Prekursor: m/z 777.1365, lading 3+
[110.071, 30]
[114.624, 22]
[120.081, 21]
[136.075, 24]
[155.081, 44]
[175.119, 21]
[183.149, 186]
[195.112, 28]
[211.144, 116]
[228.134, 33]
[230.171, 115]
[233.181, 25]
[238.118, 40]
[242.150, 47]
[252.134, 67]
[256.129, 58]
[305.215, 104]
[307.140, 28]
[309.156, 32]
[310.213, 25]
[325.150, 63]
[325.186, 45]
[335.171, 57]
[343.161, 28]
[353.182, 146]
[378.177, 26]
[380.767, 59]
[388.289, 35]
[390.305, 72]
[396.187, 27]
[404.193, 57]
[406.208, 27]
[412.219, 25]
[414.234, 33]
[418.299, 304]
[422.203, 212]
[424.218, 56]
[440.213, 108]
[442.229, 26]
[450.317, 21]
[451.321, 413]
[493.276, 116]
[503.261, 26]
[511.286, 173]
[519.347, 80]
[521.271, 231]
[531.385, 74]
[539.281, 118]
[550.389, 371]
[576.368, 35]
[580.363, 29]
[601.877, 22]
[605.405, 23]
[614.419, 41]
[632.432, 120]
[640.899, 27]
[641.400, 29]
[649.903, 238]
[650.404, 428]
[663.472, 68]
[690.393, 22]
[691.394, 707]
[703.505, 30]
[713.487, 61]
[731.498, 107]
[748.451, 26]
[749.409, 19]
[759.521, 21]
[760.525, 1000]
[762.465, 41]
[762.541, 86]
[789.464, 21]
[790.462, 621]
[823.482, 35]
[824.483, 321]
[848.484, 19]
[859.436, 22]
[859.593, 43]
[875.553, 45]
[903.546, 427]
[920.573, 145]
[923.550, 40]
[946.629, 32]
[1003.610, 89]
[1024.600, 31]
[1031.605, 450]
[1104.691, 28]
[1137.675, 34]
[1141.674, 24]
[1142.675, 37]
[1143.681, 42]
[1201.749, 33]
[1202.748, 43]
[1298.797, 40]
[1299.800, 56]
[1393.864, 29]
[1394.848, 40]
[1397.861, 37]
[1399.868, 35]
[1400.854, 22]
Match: [+304.2071]-LTGDVLQPPGTSVPIVK[+304.2071]
Confidence in the match: almost certain, 99%
Modified residues: a TMTpro tag on the N-terminus and a TMTpro tag on K17
Precursor mass error: -1.6 ppm
Share of listed intensity explained: 64%
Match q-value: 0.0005
Protein's organism: Homo sapiens
Precursor neutral mass: 2328.388 Da
Residues the ladder does not order: G10-T11
Annotation:
155.081,PG internal
183.149,PI-CO internal
195.112,PP internal
211.144,PI internal
238.118,PGT-H2O internal
242.150,LQ internal
252.134,PPG internal
256.129,PGT internal
305.215,cleaved tag
310.213,VPI internal
343.161,PGTS internal
353.182,PPGT internal
380.767,y4++
390.305,a1
418.299,b1
440.213,PPGTS internal
442.229,PGTSV internal
451.321,y1
519.347,b2
539.281,PPGTSV internal
550.389,y2
576.368,b3
640.899,y10-H2O++
641.400,y10-H2O++ isotope
649.903,y10++
663.472,y3
691.394,b4
760.525,y4
762.465,a5
790.462,b5
859.593,y5
875.553,a6
903.546,b6
946.629,y6
1003.610,a7
1031.605,b7
1104.691,y8
1201.749,y9
1202.748,y9 isotope
1298.797,y10
1299.800,y10 isotope

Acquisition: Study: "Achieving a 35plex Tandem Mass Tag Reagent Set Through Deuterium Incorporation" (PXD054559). The sample originates from Homo sapiens. Experimental condition: material: cells. Cleavage enzyme: trypsin. The data were collected using HCD fragmentation.